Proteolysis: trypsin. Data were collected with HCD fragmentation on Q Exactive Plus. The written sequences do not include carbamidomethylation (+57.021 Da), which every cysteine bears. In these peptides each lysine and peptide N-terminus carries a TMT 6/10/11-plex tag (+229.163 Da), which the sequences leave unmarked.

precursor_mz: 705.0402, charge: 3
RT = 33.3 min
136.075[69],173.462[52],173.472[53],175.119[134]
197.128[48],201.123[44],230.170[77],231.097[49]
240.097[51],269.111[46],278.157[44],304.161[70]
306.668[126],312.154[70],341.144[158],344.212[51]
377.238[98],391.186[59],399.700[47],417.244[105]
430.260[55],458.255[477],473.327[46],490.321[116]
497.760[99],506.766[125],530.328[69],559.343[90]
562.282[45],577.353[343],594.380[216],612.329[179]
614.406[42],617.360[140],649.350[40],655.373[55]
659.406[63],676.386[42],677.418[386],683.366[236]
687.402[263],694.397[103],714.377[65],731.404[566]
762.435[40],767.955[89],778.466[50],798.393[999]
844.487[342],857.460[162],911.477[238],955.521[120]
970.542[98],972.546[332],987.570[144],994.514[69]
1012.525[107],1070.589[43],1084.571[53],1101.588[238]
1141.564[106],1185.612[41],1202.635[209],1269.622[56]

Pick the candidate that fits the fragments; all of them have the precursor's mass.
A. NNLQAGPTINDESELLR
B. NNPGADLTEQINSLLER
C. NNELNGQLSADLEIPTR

Chosen: B (NNPGADLTEQINSLLER). b and y ions matched to peaks: 5 for A, 19 for B and 3 for C.

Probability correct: 0.99
Marked peaks:
ion	m/z
y1+	175.12
int(SL)	201.12
tag ion	230.17
int(TE)	231.10
y2+	304.16
int(PGAD)	341.14
b1+	344.21
y3+	417.24
a2+	430.26
b2+	458.26
y4+	530.33
b4+	612.33
y5+	617.36
a5+	655.37
b5+	683.37
y6-NH3+	714.38
y6+	731.40
b6+	798.39
y7+	844.49
b7+	911.48
y8-NH3+	955.52
y8+	972.55
b8-H2O+	994.51
b8+	1012.53
y9+	1101.59
b9+	1141.56
y10-NH3+	1185.61
y10+	1202.64
b10+	1269.62